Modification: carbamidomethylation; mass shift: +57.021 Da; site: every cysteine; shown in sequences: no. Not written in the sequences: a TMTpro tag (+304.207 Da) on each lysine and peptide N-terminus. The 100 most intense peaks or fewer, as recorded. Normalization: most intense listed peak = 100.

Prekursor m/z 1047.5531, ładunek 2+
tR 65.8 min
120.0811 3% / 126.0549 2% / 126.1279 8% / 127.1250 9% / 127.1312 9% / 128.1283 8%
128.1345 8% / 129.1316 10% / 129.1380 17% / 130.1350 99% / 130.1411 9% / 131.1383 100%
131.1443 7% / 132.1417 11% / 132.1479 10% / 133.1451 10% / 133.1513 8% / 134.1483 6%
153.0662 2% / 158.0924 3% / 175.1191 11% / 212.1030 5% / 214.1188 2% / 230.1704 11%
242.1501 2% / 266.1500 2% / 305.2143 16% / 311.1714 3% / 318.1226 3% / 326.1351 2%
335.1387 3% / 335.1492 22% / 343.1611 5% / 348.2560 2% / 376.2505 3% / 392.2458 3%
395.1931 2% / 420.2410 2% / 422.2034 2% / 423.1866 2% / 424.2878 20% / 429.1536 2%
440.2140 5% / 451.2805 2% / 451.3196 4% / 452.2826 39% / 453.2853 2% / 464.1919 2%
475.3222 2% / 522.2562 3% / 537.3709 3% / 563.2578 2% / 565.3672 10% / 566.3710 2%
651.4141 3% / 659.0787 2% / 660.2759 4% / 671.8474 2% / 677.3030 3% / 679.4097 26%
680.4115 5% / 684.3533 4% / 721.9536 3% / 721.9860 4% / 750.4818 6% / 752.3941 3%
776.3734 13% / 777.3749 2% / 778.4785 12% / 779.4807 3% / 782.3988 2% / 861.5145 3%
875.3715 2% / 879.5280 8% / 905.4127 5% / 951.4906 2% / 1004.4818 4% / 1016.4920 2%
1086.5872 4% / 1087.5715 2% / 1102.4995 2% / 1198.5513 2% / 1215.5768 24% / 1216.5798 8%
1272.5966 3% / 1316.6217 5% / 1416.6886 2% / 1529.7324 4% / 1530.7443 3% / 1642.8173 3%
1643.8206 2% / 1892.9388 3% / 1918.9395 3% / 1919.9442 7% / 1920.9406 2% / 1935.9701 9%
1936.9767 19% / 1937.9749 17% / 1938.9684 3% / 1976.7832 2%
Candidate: FLNVTPNVEVNVECR, probability 99%
Theoretical neutral mass: 2093.0900 Da
Error: +0.8 ppm
Bond coverage: 13 of 14
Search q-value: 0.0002
From protein: Sodium/potassium-transporting ATPase subunit beta-2 (Atp1b2, P13638)
Residues: 248-262
Measured neutral mass: 2093.092 Da
Fragment assignments:
| m/z | ion |
|---|---|
| 120.08 | immonium F |
| 126.13 | tag reporter |
| 127.13 | tag reporter |
| 127.13 | tag reporter |
| 128.13 | tag reporter |
| 128.13 | tag reporter |
| 129.13 | tag reporter |
| 129.14 | tag reporter |
| 130.14 | tag reporter |
| 130.14 | tag reporter |
| 131.14 | tag reporter |
| 131.14 | tag reporter |
| 132.14 | tag reporter |
| 132.15 | tag reporter |
| 133.15 | tag reporter |
| 133.15 | tag reporter |
| 134.15 | tag reporter |
| 158.09 | y1-NH3 |
| 175.12 | y1 |
| 212.10 | int. PN |
| 214.12 | int. NV |
| 305.21 | whole tag |
| 311.17 | int. PNV |
| 318.12 | y2-NH3 |
| 335.15 | y2 |
| 343.16 | int. NVE |
| 424.29 | a1 |
| 440.21 | int. PNVE |
| 452.28 | b1 |
| 453.29 | b1 M+1 |
| 464.19 | y3 |
| 537.37 | a2 |
| 563.26 | y4 |
| 565.37 | b2 |
| 566.37 | b2 M+1 |
| 651.41 | a3 |
| 660.28 | y5-NH3 |
| 677.30 | y5 |
| 679.41 | b3 |
| 680.41 | b3 M+1 |
| 750.48 | a4 |
| 776.37 | y6 |
| 777.37 | y6 M+1 |
| 778.48 | b4 |
| 779.48 | b4 M+1 |
| 861.51 | b5-H2O |
| 879.53 | b5 |
| 905.41 | y7 |
| 1004.48 | y8 |
| 1198.55 | y10-NH3 |
| 1215.58 | y10 |
| 1216.58 | y10 M+1 |
| 1316.62 | y11 |
| 1529.73 | y13 |
| 1530.74 | y13 M+1 |
| 1642.82 | y14 |
| 1643.82 | y14 M+1 |

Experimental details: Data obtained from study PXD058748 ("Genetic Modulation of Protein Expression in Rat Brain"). The sample material stems from Rattus norvegicus. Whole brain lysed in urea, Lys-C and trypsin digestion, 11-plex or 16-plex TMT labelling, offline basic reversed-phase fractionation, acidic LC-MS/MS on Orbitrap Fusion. Digestion of the proteins employed trypsin. Acquisition: HCD on Orbitrap Fusion.